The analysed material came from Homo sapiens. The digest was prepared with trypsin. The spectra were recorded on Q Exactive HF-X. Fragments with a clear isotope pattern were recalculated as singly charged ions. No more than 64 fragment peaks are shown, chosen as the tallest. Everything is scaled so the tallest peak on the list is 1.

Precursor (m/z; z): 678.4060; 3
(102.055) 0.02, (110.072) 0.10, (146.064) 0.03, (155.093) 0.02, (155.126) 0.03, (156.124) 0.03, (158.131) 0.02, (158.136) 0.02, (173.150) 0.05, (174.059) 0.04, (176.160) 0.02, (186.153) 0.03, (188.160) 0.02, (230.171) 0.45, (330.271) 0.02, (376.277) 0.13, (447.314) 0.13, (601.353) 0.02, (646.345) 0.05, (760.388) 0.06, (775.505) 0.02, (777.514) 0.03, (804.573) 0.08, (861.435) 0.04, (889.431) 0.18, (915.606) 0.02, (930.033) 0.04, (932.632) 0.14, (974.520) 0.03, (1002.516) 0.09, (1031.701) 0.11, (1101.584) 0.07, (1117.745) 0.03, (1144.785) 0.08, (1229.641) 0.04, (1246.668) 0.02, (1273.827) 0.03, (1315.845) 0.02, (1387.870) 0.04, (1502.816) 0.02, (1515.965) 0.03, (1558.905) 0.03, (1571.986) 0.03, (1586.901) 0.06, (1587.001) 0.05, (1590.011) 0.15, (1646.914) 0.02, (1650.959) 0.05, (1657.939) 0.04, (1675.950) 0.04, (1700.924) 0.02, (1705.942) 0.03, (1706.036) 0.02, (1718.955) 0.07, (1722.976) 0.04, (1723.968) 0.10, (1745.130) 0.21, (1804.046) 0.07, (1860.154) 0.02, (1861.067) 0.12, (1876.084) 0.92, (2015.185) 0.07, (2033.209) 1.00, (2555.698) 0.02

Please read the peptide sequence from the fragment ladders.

Precursor at m/z 678.4060 and 3+, hence neutral mass 2032.196 Da.

The y ions, taken from the C-terminus, build up from water plus a proton (19.018):
y1 376.277: +357.259 = K(+229.16)
y2 447.314: +71.037 = A
y3 804.573: +357.259 = K(+229.16)
y4 932.632: +128.059 = Q
y5 1031.701: +99.069 = V
y6 1144.785: +113.084 = L/I
y7 1273.827: +129.042 = E
y8 1387.870: +114.043 = N
y9 1745.130: +357.260 = K(+229.16)
y10 1860.154: +115.024 = D
Last y ion to MH+: 173.05 = M with the terminal +42.01

b ladder as read from the N-terminus, with a proton (1.007) as the base:
b1 174.059: +173.052 = M with the terminal +42.01
b3 646.345: +472.286 = possibly D + K(+229.16)
b4 760.388: +114.043 = N
b5 889.431: +129.043 = E
b6 1002.516: +113.085 = L/I
b7 1101.584: +99.068 = V
b8 1229.641: +128.057 = Q
b9 1586.901: +357.260 = K(+229.16)
b10 1657.939: +71.038 = A
Last b ion to whole peptide (MH+, less water): 357.25 = K(+229.16)

The peptide that matches is [+42.0106]-MDK[+229.1629]NELVQK[+229.1629]AK[+229.1629], with a calculated mass of 2032.196 Da. Telling L from I takes more than these masses.

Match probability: 99%
Peak assignments:
ion	m/z
y1 +K[+229.1629]	376.277
y2 +A	447.314
y3 +K[+229.1629]	804.573
y4 +Q	932.632
y5 +V	1031.701
y6 +L	1144.785
y7 +E	1273.827
y8 +N	1387.870
y9 +K[+229.1629]	1745.130
y10 +D	1860.154
b1 +[+42.0106]-M	174.059
b3 +DK[+229.1629]	646.345
b4 +N	760.388
b5 +E	889.431
b6 +L	1002.516
b7 +V	1101.584
b8 +Q	1229.641
b9 +K[+229.1629]	1586.901
b10 +A	1657.939
y4-NH3	915.606
a1	146.064
a5	861.435
a6	974.520
a9	1558.905
precursor	2033.209
K[+229.1629]NE internal	601.353
immonium E	102.055
whole tag	230.171